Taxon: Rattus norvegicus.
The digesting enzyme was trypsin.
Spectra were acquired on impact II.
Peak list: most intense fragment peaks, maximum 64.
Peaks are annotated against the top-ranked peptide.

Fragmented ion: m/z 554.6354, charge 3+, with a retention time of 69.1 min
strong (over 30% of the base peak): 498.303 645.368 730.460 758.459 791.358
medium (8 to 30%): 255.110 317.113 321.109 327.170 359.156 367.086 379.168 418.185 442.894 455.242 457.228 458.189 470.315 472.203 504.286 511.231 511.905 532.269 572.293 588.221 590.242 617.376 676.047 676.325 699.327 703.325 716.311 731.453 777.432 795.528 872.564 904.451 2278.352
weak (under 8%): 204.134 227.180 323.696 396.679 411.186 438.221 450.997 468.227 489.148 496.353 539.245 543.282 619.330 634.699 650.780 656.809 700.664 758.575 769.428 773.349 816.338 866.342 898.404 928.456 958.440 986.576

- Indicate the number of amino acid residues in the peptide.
  It has 15 residues.

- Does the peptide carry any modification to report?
  None to report.

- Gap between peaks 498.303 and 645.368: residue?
  The gap equals 147.065 and corresponds to phenylalanine (F), which has a residue mass of 147.068.

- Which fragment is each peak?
  645.368 b5, 758.459 b6, 791.358 y8, 498.303 b4, 730.460 a6, 617.376 a5, 904.451 y9, 532.269 y5, 676.325 y7, 255.110 b2-NH3, 986.576 b8, 204.134 y2, 773.349 y8-H2O

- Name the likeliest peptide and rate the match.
  RDIIFLLDGSDNVGK
Probability: 0.99
Not ruled out: nothing close

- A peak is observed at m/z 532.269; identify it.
  m/z 532.269, ion y5, the last 5 residues (DNVGK), charge 1+.